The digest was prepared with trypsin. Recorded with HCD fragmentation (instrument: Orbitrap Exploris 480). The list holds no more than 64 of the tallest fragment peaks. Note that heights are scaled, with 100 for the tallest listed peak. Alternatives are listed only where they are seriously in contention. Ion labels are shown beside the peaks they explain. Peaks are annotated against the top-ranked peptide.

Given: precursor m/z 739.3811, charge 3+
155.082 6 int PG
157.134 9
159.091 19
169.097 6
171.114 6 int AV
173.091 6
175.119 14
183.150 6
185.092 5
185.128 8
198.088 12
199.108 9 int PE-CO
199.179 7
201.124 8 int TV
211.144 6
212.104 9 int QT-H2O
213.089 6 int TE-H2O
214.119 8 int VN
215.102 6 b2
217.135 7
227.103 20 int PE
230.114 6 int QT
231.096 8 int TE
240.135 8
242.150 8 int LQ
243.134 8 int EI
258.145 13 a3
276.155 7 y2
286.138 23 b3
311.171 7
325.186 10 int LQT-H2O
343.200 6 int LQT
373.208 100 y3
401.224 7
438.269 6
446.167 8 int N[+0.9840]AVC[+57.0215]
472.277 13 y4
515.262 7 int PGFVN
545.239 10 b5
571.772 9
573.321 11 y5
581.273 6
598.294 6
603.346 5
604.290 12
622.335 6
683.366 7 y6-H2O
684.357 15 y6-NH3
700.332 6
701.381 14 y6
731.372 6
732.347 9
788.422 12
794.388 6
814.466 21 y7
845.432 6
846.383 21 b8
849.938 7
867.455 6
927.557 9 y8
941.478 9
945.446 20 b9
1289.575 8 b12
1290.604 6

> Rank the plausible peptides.
VN[+0.9840]AVC[+57.0215]PGFVNTEILQTVPEK [0.95]

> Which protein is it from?
3-oxoacyl-(Acyl-carrier-protein) reductase (3-ketoacyl-acyl carrier protein reductase) (fabG, Q1LIU7), residues 179 to 198.

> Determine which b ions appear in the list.
b2, b3, b5, b8, b9 and b12.

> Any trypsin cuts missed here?
None.

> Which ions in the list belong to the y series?
y2, y3, y4, y5, y6, y7 and y8.